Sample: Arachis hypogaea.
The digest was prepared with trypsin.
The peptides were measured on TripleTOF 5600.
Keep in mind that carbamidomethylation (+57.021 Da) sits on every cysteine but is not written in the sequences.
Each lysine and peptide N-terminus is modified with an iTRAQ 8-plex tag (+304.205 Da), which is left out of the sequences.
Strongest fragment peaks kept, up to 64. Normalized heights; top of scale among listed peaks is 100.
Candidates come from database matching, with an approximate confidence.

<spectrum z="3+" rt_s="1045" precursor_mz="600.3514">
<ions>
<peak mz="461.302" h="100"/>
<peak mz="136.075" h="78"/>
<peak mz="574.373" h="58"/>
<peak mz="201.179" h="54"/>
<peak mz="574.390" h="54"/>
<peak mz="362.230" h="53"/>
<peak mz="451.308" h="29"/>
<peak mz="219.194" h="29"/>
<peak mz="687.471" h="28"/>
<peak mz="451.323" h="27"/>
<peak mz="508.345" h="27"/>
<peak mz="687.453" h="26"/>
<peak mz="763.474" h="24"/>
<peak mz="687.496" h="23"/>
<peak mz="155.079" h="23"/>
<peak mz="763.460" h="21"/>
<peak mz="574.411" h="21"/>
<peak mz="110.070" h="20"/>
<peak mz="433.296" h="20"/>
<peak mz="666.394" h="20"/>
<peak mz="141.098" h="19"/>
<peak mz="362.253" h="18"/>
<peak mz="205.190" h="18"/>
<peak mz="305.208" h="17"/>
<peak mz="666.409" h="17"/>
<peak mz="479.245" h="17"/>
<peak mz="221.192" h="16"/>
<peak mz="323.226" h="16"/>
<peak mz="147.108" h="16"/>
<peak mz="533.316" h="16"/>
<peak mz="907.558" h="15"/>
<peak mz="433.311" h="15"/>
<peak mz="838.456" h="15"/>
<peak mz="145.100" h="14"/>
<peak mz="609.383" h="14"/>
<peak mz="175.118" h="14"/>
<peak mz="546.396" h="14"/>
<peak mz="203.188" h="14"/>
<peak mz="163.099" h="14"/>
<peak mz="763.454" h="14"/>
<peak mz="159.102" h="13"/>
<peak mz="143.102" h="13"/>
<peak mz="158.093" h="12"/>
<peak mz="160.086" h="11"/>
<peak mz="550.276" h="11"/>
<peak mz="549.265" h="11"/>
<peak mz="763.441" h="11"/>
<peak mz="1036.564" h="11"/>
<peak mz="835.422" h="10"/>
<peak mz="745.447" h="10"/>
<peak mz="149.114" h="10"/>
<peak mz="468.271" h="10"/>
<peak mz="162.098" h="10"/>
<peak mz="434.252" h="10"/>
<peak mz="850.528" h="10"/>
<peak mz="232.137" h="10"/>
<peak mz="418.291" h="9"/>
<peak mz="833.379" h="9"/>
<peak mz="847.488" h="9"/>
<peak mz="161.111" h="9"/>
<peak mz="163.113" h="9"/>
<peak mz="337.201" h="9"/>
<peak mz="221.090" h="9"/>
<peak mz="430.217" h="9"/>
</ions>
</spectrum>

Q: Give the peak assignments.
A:
| m/z | ion |
|---|---|
| 451.323 | y1+ +K |
| 508.345 | y2+ +G |
| 609.383 | y3+ +T |
| 666.409 | y4+ +G |
| 763.460 | y5+ +P |
| 362.230 | b1+ +G |
| 461.302 | b2+ +V |
| 574.390 | b3+ +I |
| 687.471 | b4+ +L |
| 850.528 | b5+ +Y |
| 907.558 | b6+ +G |
| 745.447 | y5-H2O+ |
| 433.311 | a2+ |
| 546.396 | a3+ |
| 136.075 | immonium Y |

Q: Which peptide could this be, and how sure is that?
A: GVILYGEPGTGK (confidence 99%)

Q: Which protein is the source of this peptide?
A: AAA+ ATPase domain-containing protein (Ahy_A06g027839, A0A445CPZ1), residues 227 to 238 (not unique: other genes encoding it, 1).

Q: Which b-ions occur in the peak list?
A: b1, b2, b3, b4, b5 and b6.

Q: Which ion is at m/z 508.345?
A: That peak, m/z 508.345, is y2+: the last 2 residues (GK), charge 1+.